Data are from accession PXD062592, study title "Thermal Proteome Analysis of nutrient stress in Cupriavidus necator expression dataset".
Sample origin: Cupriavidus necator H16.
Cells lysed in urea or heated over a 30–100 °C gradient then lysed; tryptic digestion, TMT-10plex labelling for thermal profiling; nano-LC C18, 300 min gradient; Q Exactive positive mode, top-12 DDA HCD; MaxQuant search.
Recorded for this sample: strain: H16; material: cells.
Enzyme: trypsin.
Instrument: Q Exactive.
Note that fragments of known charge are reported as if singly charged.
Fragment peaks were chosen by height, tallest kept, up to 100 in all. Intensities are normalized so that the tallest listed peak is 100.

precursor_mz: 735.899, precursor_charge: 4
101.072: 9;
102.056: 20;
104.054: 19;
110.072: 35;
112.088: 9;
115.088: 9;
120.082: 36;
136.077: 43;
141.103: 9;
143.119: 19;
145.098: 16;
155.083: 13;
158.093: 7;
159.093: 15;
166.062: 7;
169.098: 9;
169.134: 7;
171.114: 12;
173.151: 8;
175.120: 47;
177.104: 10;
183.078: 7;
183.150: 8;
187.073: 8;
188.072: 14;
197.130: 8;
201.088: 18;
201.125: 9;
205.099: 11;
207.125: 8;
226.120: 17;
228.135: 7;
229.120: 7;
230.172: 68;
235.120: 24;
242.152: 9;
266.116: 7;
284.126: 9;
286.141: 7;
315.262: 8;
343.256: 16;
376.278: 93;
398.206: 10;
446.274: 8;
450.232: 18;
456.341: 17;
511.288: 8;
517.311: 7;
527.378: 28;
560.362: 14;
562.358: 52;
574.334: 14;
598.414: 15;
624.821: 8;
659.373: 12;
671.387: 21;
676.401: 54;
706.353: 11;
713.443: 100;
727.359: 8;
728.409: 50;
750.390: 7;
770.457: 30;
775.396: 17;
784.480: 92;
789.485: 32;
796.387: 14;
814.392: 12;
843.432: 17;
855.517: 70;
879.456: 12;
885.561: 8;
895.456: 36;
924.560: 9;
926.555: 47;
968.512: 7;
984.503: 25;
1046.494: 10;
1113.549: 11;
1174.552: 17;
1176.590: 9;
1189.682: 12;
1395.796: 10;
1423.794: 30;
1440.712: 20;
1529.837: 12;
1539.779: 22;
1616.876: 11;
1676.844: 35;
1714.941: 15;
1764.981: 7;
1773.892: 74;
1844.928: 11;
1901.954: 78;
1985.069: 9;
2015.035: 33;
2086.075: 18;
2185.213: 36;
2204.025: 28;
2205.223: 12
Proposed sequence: (tmt)-LLAADAAAIGAPHVIEYGIDGPGAATVR, carrying a sodium ion in place of a proton (+21.982 Da) at an undetermined site (prob. 90%)
Organism: Cupriavidus necator
Neutral mass: 2939.567 Da
Peaks accounted for:
* 110.072 = Imm-H
* 112.088 = Imm-R-NH3
* 136.077 = Imm-Y
* 141.103 = internal AP-CO
* 143.119 = internal IG-CO
* 155.083 = internal GP
* 158.093 = y1-NH3
* 169.098 = internal AP
* 171.114 = internal IG
* 175.120 = y1
* 187.073 = internal AD
* 201.125 = internal TV
* 207.125 = internal PH-CO
* 226.120 = internal GAP
* 229.120 = internal ID
* 230.172 = intact tag
* 235.120 = internal PH
* 242.152 = internal AIG
* 286.141 = internal GID
* 315.262 = a1
* 343.256 = b1
* 398.206 = internal PGAAT
* 446.274 = y4
* 456.341 = b2
* 517.311 = y5
* 527.378 = b3
* 574.334 = y6
* 598.414 = b4
* 671.387 = y7
* 713.443 = b5
* 728.409 = y8
* 784.480 = b6
* 843.432 = y9
* 855.517 = b7
* 926.555 = b8
* 1440.712 = y14
* 1539.779 = y15
* 1676.844 = y16
* 1764.981 = b16
* 1773.892 = y17
* 1844.928 = y18
* 1901.954 = y19
* 1985.069 = b18
* 2015.035 = y20
* 2086.075 = y21